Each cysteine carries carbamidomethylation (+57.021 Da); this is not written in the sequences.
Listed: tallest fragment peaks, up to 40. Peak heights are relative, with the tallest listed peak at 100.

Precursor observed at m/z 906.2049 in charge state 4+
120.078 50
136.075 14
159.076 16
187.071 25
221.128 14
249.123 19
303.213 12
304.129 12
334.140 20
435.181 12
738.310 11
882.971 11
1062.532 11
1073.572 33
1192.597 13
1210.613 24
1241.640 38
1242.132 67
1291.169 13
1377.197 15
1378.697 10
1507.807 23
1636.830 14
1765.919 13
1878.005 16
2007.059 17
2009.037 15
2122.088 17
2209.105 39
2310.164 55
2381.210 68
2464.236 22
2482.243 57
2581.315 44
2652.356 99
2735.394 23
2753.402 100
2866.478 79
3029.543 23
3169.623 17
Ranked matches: no confident match
Precursor neutral mass: 3620.790 Da

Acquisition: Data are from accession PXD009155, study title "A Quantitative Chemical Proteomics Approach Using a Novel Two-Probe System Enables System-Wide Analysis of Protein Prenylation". Organisms in this study: Homo sapiens and Mus musculus. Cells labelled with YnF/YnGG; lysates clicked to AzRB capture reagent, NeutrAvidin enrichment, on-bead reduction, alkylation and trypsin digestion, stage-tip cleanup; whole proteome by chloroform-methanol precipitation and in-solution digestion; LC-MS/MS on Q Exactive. Protease used: trypsin. MS used: Q Exactive.